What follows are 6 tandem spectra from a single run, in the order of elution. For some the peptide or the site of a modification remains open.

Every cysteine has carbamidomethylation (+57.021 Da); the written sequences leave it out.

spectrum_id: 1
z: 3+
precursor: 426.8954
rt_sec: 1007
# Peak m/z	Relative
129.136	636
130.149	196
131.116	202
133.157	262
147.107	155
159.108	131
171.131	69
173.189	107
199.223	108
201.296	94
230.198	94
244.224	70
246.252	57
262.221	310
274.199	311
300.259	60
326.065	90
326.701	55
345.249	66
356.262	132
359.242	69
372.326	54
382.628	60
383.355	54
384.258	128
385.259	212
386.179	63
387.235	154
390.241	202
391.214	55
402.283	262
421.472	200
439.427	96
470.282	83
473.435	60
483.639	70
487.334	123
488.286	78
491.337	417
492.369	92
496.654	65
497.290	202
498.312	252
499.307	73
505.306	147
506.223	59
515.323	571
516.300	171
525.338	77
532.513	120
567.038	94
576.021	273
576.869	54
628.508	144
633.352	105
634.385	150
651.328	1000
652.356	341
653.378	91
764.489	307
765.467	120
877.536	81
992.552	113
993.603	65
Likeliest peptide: KSADLLCTKDK (60%)
Peak annotations: y3 390.241

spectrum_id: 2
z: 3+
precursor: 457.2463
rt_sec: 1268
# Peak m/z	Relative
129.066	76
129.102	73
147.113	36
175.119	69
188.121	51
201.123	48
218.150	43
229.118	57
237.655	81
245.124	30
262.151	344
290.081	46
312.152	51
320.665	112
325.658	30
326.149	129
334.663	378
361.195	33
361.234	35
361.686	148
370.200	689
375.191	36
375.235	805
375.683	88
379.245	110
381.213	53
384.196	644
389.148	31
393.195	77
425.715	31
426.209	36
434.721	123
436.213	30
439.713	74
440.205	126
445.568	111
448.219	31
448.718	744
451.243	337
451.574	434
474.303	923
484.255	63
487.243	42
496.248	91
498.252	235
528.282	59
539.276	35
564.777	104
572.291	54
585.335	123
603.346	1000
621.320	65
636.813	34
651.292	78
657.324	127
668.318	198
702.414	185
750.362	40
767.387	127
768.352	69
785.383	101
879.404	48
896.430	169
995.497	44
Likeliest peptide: KLHCEVEVISR (99%)
Residues whose order the peaks leave open: none
Peak annotations: y1 175.119, y2 262.151, y3 375.235, y3^2 188.121, y4 474.303, y4^2 237.655, y5 603.346, y6 702.414, y8^2 496.248, y9^2 564.777, y10^2 621.320, b3 379.245, b4 539.276, b5 668.318, b5^2 334.663, b6 767.387, b6^2 384.196, b7 896.430, b7^2 448.718, b8 995.497, b8^2 498.252, y2-NH3 245.124, y5-H2O 585.335, y8-H2O^2 487.243, b3-H2O 361.234, b5-NH3 651.292, b5-H2O^2 325.658, b5-NH3^2 326.149, b6-NH3 750.362, b6-H2O^2 375.191, b6-NH3^2 375.683, b7-NH3 879.404, b7-H2O^2 439.713, b7-NH3^2 440.205, prec-H2O^3 451.243, prec-NH3^3 451.574, int. IS 201.123, int. EV 229.118, int. CE 290.081, int. CEV 389.148

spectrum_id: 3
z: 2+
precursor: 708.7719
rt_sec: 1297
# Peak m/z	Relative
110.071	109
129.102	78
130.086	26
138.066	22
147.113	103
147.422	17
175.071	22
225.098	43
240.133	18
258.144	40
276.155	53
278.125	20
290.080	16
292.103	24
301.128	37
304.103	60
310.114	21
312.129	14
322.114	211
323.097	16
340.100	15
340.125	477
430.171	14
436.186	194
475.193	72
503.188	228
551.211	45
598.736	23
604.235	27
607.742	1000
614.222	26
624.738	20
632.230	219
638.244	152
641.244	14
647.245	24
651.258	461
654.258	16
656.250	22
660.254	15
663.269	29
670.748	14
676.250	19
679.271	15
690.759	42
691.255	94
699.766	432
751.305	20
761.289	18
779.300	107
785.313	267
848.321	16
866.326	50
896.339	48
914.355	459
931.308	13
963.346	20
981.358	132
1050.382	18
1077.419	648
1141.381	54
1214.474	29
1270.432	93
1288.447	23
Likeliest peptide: DSHYEFSDCEK (99%)
Residues whose order the peaks leave open: none
Peak annotations: y1 147.113, y2 276.155, y3 436.186, y4 551.211, y5 638.244, y6 785.313, y7 914.355, y8 1077.419, y9 1214.474, y9^2 607.742, y10^2 651.258, b3 340.125, b4 503.188, b5 632.230, b6 779.300, b7 866.326, b8 981.358, b9 1141.381, b10 1270.432, y1-H2O 129.102, y1-NH3 130.086, y2-H2O 258.144, y7-H2O 896.339, y9-H2O^2 598.736, b3-H2O 322.114, b5-H2O 614.222, b6-H2O 761.289, b7-H2O 848.321, b8-H2O 963.346, a2 175.071, a3 312.129, a4 475.193, a5 604.235, a6 751.305, prec-H2O^2 699.766, int. SH 225.098, int. CE 290.080, int. HY 301.128, int. HYE 430.171, immonium H 110.071

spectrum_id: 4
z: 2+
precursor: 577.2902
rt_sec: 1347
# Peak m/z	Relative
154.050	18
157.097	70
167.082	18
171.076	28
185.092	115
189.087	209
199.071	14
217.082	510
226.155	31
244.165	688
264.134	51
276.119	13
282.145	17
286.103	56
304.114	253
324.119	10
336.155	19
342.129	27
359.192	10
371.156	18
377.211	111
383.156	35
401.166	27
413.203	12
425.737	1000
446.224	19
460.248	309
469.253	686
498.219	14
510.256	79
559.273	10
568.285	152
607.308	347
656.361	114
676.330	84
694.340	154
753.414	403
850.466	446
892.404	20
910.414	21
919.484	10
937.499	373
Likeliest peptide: SESPPPLSDPK (99%)
Residues whose order the peaks leave open: S1-E2, P6-L7, P10-K11
Peak annotations: y2 244.165, y3 359.192, y4 446.224, y6 656.361, y7 753.414, y7^2 377.211, y8 850.466, y8^2 425.737, y9 937.499, y9^2 469.253, b2 217.082, b3 304.114, b4 401.166, b5 498.219, b9 910.414, y2-H2O 226.155, y9-H2O 919.484, y9-H2O^2 460.248, b2-H2O 199.071, b3-H2O 286.103, b4-H2O 383.156, b9-H2O 892.404, a2 189.087, a3 276.119, prec-H2O^2 568.285, int. SP-CO 157.097, int. SP-H2O 167.082, int. SP 185.092, int. SPP-H2O 264.134, int. SPP 282.145, int. PLSD 413.203, int. PPLSD 510.256, int. PPPLSD 607.308

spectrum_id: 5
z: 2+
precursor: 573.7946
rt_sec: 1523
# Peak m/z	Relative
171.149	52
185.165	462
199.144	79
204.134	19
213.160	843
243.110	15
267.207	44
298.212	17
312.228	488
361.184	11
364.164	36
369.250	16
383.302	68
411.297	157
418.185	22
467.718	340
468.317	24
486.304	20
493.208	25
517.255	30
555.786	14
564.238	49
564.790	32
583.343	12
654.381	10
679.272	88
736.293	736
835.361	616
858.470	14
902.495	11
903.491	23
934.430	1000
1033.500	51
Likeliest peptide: IVVVGDAECGK (99%)
Residues whose order the peaks leave open: G10-K11
Peak annotations: y2 204.134, y3 364.164, y4 493.208, y6 679.272, y7 736.293, y8 835.361, y8^2 418.185, y9 934.430, y9^2 467.718, y10 1033.500, y10^2 517.255, b2 213.160, b3 312.228, b4 411.297, b5 468.317, b6 583.343, b7 654.381, a2 185.165, a4 383.302, prec-H2O^2 564.790, int. VV-CO 171.149, int. VV 199.144, int. VVV 298.212

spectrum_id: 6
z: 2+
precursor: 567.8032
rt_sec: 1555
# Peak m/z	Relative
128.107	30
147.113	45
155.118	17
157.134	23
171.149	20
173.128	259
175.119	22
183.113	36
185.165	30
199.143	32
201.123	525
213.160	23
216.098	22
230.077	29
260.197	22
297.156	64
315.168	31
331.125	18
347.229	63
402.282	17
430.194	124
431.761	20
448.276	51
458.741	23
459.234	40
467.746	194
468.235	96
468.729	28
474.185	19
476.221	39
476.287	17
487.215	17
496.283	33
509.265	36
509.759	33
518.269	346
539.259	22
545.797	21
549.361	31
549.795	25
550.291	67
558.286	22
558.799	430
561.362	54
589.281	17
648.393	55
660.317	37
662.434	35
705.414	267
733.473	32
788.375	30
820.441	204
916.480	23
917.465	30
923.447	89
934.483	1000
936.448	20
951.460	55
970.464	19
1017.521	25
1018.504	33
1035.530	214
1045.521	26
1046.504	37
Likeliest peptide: VTNDGSLTSLK (99%)
Residues whose order the peaks leave open: none
Peak annotations: y1 147.113, y2 260.197, y3 347.229, y4 448.276, y5 561.362, y6 648.393, y7 705.414, y8 820.441, y9 934.483, y9^2 467.746, y10 1035.530, y10^2 518.269, b2 201.123, b3 315.168, b4 430.194, b5 487.215, b8 788.375, y9-H2O 916.480, y9-NH3 917.465, y9-H2O^2 458.741, y9-NH3^2 459.234, y10-H2O 1017.521, y10-NH3 1018.504, y10-H2O^2 509.265, y10-NH3^2 509.759, b2-H2O 183.113, b3-H2O 297.156, a2 173.128, prec-H2O^2 558.799, int. TN 216.098, int. ND 230.077, int. TND 331.125

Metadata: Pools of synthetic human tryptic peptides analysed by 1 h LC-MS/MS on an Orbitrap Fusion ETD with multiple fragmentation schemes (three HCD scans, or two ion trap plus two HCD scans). Recorded for this sample: run type: standard. Dissociation method: HCD. Sample: chemically synthesised peptides.